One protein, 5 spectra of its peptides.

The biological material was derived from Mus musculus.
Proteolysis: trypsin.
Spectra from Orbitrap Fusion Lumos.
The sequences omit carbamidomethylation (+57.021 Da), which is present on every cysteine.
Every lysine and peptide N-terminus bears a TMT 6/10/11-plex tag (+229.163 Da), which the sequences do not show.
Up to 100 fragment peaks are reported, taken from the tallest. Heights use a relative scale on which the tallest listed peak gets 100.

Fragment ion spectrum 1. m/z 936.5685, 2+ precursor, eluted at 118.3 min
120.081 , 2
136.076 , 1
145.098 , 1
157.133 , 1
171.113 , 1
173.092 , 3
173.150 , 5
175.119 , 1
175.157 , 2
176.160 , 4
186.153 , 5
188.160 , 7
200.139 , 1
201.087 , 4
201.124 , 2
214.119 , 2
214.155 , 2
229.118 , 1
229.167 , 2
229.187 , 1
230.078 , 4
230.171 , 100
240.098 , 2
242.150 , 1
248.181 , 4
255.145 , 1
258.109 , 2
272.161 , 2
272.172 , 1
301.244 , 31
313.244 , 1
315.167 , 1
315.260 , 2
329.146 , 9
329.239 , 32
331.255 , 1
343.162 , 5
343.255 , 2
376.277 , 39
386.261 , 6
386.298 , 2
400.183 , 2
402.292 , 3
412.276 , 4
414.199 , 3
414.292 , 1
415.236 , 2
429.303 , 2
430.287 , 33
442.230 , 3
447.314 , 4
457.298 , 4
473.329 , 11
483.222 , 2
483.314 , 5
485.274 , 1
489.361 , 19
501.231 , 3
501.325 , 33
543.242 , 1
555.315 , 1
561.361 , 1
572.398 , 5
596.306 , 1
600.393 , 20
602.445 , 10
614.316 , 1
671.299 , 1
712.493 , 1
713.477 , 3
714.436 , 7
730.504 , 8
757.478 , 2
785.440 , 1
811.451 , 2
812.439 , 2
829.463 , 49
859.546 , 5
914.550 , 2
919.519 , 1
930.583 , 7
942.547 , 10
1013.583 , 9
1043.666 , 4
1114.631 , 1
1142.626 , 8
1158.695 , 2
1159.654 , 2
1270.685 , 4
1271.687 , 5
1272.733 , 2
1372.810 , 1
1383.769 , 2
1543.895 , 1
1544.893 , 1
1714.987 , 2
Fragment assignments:
| m/z | ion |
|---|---|
| 376.28 | y1 +K |
| 489.36 | y2 +L |
| 602.45 | y3 +L |
| 730.50 | y4 +Q |
| 859.55 | y5 +E |
| 930.58 | y6 +A |
| 1043.67 | y7 +I |
| 1158.70 | y8 +D |
| 1272.73 | y9 +N |
| 1543.90 | y12 +TAV |
| 329.24 | b1 +V |
| 430.29 | b2 +T |
| 501.33 | b3 +A |
| 600.39 | b4 +V |
| 714.44 | b5 +N |
| 829.46 | b6 +D |
| 942.55 | b7 +I |
| 1013.58 | b8 +A |
| 1142.63 | b9 +E |
| 1270.69 | b10 +Q |
| 1383.77 | b11 +L |
| 712.49 | y4-H2O |
| 713.48 | y4-NH3 |
| 412.28 | b2-H2O |
| 483.31 | b3-H2O |
| 811.45 | b6-H2O |
| 812.44 | b6-NH3 |
| 301.24 | a1 |
| 402.29 | a2 |
| 473.33 | a3 |
| 572.40 | a4 |
| 914.55 | a7 |
| 1114.63 | a9 |
| 145.10 | internal TA-CO |
| 171.11 | internal AV |
| 173.09 | internal TA |
| 201.09 | internal AE |
| 201.12 | internal DI-CO |
| 214.12 | internal VN |
| 214.16 | internal QL-CO |
| 229.12 | internal DI |
| 230.08 | internal ND |
| 240.10 | internal EQ-H2O |
| 242.15 | internal QL |
| 258.11 | internal EQ |
| 272.16 | internal TAV |
| 329.15 | internal VND |
| 343.16 | internal NDI |
| 400.18 | internal AVND |
| 414.20 | internal NDIA |
| 442.23 | internal VNDI |
| 230.17 | tag ion |
| 1271.69 | b10 13C |
| 1544.89 | y12 13C |
Call: VTAVNDIAEQLLK (confidence 0.99)

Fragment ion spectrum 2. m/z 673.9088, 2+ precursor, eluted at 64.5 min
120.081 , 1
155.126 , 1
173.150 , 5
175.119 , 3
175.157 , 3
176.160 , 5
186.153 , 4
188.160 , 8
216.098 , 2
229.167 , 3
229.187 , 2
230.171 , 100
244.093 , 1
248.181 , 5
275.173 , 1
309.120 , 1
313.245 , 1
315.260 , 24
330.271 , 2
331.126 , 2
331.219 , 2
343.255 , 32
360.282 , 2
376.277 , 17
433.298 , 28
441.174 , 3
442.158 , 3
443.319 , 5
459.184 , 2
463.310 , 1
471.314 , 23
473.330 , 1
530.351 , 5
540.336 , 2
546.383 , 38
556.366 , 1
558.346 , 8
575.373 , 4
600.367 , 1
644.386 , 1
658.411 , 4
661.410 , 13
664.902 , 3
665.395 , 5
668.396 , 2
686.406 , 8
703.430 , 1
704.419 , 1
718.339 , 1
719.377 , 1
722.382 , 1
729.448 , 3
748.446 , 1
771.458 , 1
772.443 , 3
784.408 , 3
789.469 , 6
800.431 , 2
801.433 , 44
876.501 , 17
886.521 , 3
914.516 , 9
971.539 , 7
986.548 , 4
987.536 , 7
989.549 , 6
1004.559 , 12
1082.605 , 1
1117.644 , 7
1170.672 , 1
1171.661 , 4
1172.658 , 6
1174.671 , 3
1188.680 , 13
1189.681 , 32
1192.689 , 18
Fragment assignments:
| m/z | ion |
|---|---|
| 376.28 | y1 +K |
| 433.30 | y2 +G |
| 546.38 | y3 +L |
| 661.41 | y4 +D |
| 789.47 | y5 +Q |
| 876.50 | y6 +S |
| 1004.56 | y7 +Q |
| 343.26 | b1 +L |
| 471.31 | b2 +Q |
| 558.35 | b3 +S |
| 686.41 | b4 +Q |
| 801.43 | b5 +D |
| 914.52 | b6 +L |
| 971.54 | b7 +G |
| 644.39 | y4-NH3 |
| 771.46 | y5-H2O |
| 772.44 | y5-NH3 |
| 986.55 | y7-H2O |
| 987.54 | y7-NH3 |
| 540.34 | b3-H2O |
| 668.40 | b4-H2O |
| 784.41 | b5-NH3 |
| 315.26 | a1 |
| 443.32 | a2 |
| 530.35 | a3 |
| 658.41 | a4 |
| 886.52 | a6 |
| 664.90 | precursor-H2O++ |
| 665.40 | precursor-NH3++ |
| 216.10 | internal QS |
| 244.09 | internal QD |
| 331.13 | internal SQD |
| 459.18 | internal QSQD |
| 230.17 | tag ion |
Call: LQSQDLGK (confidence 0.99)

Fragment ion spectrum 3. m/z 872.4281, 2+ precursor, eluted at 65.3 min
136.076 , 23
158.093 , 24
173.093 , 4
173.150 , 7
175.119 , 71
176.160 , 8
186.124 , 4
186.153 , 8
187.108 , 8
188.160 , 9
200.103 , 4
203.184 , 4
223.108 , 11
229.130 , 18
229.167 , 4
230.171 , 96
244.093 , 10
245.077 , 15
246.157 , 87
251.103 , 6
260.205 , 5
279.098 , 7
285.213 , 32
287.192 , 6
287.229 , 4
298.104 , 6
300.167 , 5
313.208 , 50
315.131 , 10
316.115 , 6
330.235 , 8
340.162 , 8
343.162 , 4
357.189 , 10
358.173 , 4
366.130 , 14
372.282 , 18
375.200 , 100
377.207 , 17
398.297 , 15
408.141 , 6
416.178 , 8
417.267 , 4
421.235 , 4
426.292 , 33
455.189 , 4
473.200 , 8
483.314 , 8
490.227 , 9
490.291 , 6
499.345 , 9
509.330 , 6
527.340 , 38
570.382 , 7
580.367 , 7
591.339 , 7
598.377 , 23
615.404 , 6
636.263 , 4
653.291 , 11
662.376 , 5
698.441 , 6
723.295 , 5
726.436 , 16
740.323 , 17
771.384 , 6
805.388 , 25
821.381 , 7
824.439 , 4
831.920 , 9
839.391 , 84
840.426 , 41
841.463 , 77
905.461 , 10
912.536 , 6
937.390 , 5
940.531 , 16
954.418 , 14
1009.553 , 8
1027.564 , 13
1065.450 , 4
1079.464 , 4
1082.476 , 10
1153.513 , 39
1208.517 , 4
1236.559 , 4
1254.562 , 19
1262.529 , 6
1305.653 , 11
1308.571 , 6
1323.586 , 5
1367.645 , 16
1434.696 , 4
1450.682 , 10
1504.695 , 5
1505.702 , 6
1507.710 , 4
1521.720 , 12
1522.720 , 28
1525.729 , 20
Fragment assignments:
| m/z | ion |
|---|---|
| 175.12 | y1 +R |
| 246.16 | y2 +A |
| 375.20 | y3 +E |
| 490.23 | y4 +D |
| 653.29 | y5 +Y |
| 740.32 | y6 +S |
| 839.39 | y7 +V |
| 954.42 | y8 +D |
| 1082.48 | y9 +Q |
| 1153.51 | y10 +A |
| 1254.56 | y11 +T |
| 1367.65 | y12 +L |
| 377.21 | b1 +M(+15.99) |
| 490.29 | b2 +L |
| 591.34 | b3 +T |
| 662.38 | b4 +A |
| 905.46 | b6 +QD |
| 158.09 | y1-NH3 |
| 229.13 | y2-NH3 |
| 357.19 | y3-H2O |
| 358.17 | y3-NH3 |
| 473.20 | y4-NH3 |
| 636.26 | y5-NH3 |
| 723.30 | y6-NH3 |
| 821.38 | y7-H2O |
| 937.39 | y8-NH3 |
| 1065.45 | y9-NH3 |
| 1236.56 | y11-H2O |
| 426.29 | b2-CH4SO |
| 527.34 | b3-CH4SO |
| 598.38 | b4-CH4SO |
| 726.44 | b5-CH4SO |
| 841.46 | b6-CH4SO |
| 940.53 | b7-CH4SO |
| 1027.56 | b8-CH4SO |
| 1305.65 | b10-CH4SO |
| 1434.70 | b11-CH4SO |
| 840.43 | precursor-CH4SO++ |
| 173.09 | internal TA |
| 187.11 | internal VS |
| 200.10 | internal AQ |
| 223.11 | internal SY-CO |
| 244.09 | internal QD |
| 245.08 | internal DE |
| 251.10 | internal SY |
| 279.10 | internal YD |
| 298.10 | internal DEA-H2O |
| 315.13 | internal AQD |
| 316.12 | internal DEA |
| 343.16 | internal QDV |
| 366.13 | internal SYD |
| 408.14 | internal YDE |
| 416.18 | internal TAQD |
| 136.08 | imm. Y |
| 230.17 | tag ion |
Call: M(+15.99)LTAQDVSYDEAR (confidence 0.99)

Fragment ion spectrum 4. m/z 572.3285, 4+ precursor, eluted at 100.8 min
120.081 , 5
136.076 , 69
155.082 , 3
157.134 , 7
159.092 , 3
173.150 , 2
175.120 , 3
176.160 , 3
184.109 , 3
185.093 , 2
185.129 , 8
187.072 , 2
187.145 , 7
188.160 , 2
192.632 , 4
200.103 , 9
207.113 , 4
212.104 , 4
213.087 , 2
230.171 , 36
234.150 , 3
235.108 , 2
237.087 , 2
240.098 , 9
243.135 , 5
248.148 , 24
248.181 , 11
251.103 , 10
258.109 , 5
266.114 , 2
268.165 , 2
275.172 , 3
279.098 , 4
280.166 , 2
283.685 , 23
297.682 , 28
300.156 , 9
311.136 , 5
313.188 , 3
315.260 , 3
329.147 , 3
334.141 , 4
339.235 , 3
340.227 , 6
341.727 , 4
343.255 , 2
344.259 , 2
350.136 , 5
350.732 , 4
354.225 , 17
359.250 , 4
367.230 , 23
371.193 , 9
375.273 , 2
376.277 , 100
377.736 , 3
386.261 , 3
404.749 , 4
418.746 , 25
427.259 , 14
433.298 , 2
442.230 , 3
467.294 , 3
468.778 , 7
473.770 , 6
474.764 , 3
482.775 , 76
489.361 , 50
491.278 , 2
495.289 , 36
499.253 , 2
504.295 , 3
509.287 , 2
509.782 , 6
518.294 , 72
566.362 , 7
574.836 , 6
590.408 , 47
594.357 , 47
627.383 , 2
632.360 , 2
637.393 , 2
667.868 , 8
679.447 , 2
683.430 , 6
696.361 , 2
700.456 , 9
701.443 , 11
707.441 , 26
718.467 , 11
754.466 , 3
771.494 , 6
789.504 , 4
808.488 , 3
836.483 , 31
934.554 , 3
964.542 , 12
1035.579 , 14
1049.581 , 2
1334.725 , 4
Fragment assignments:
| m/z | ion |
|---|---|
| 376.28 | y1 +K |
| 489.36 | y2 +I |
| 590.41 | y3 +T |
| 718.47 | y4 +Q |
| 789.50 | y5 +A |
| 367.23 | b1 +H |
| 495.29 | b2 +Q |
| 248.15 | b2++ |
| 594.36 | b3 +V |
| 297.68 | b3++ |
| 707.44 | b4 +L |
| 354.23 | b4++ |
| 836.48 | b5 +E |
| 418.75 | b5++ |
| 964.54 | b6 +Q |
| 482.78 | b6++ |
| 1035.58 | b7 +A |
| 518.29 | b7++ |
| 574.84 | b8++ +L |
| 1334.73 | b10 +AD |
| 667.87 | b10++ |
| 359.25 | y1-NH3 |
| 700.46 | y4-H2O |
| 701.44 | y4-NH3 |
| 350.73 | y4-H2O++ |
| 771.49 | y5-H2O |
| 934.55 | y6-H2O |
| 1049.58 | y7-H2O |
| 473.77 | b6-H2O++ |
| 509.29 | b7-H2O++ |
| 509.78 | b7-NH3++ |
| 339.24 | a1 |
| 467.29 | a2 |
| 566.36 | a3 |
| 679.45 | a4 |
| 808.49 | a5 |
| 157.13 | internal AL-CO |
| 185.13 | internal AL |
| 187.07 | internal AD |
| 200.10 | internal QA |
| 207.11 | internal YA-CO |
| 235.11 | internal YA |
| 240.10 | internal EQ-H2O |
| 243.14 | internal LE |
| 251.10 | internal DY-CO |
| 258.11 | internal EQ |
| 279.10 | internal DY |
| 300.16 | internal LAD |
| 311.14 | internal EQA-H2O |
| 313.19 | internal QAL |
| 329.15 | internal EQA |
| 350.14 | internal ADY |
| 371.19 | internal LEQ |
| 442.23 | internal LEQA |
| 136.08 | imm. Y |
| 230.17 | tag ion |
Call: HQVLEQALADYAQTIK (confidence 0.99)

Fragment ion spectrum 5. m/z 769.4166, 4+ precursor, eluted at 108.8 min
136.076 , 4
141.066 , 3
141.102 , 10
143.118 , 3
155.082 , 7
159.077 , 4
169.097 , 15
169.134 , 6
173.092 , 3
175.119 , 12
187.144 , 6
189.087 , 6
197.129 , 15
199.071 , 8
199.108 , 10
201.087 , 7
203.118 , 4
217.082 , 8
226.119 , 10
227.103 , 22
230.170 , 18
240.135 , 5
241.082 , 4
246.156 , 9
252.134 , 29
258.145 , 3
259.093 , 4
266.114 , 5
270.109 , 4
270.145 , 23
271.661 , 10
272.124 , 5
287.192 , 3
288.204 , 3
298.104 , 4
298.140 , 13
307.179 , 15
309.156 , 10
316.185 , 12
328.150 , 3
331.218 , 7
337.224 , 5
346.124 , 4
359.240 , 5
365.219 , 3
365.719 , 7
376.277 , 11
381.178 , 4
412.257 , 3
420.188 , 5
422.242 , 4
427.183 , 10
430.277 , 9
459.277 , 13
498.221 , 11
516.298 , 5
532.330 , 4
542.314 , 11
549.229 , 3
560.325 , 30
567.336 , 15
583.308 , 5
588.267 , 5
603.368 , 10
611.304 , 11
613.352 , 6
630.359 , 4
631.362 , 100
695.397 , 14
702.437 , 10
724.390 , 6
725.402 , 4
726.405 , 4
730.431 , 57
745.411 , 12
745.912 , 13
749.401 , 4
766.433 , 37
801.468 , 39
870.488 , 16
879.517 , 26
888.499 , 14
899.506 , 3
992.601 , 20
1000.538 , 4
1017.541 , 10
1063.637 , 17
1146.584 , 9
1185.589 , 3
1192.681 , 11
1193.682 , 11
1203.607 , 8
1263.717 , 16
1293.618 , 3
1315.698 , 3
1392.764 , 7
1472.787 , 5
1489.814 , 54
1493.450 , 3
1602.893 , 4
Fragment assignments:
| m/z | ion |
|---|---|
| 175.12 | y1 +R |
| 288.20 | y2 +L |
| 359.24 | y3 +A |
| 430.28 | y4 +A |
| 567.34 | y5 +H |
| 695.40 | y6 +Q |
| 766.43 | y7 +A |
| 879.52 | y8 +L |
| 992.60 | y9 +L |
| 1063.64 | y10 +A |
| 1192.68 | y11 +E |
| 1263.72 | y12 +A |
| 1392.76 | y13 +E |
| 1489.81 | y14 +P |
| 745.41 | y14++ |
| 1602.89 | y15 +L |
| 331.22 | b1 +T |
| 459.28 | b2 +Q |
| 560.33 | b3 +T |
| 631.36 | b4 +A |
| 730.43 | b5 +V |
| 801.47 | b6 +A |
| 888.50 | b7 +S |
| 1017.54 | b8 +E |
| 1146.58 | b9 +E |
| 1203.61 | b10 +G |
| 749.40 | y7-NH3 |
| 1472.79 | y14-NH3 |
| 542.31 | b3-H2O |
| 613.35 | b4-H2O |
| 870.49 | b7-H2O |
| 1185.59 | b10-H2O |
| 603.37 | a4 |
| 702.44 | a5 |
| 141.07 | internal AS-H2O |
| 141.10 | internal PA-CO |
| 155.08 | internal GP |
| 159.08 | internal AS |
| 169.10 | internal PA |
| 173.09 | internal TA |
| 189.09 | internal SE-CO |
| 199.07 | internal SE-H2O |
| 199.11 | internal PE-CO |
| 201.09 | internal EA |
| 217.08 | internal SE |
| 226.12 | internal GPA |
| 227.10 | internal PE |
| 240.14 | internal VAS-H2O |
| 241.08 | internal EE-H2O |
| 252.13 | internal PAT-H2O |
| 258.15 | internal VAS |
| 259.09 | internal EE |
| 270.15 | internal PAT |
| 272.12 | internal AEA |
| 298.14 | internal PEA |
| 346.12 | internal SEE |
| 427.18 | internal PEAE |
| 498.22 | internal PEAEA |
| 611.30 | internal PEAEAL |
| 230.17 | tag ion |
| 745.91 | y14++ 13C |
| 1193.68 | y11 13C |
Call: TQTAVASEEGPATLPEAEALLAQHAALR (confidence 0.99)

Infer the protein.
Spectrin beta chain (Sptbn2, Q68FG2).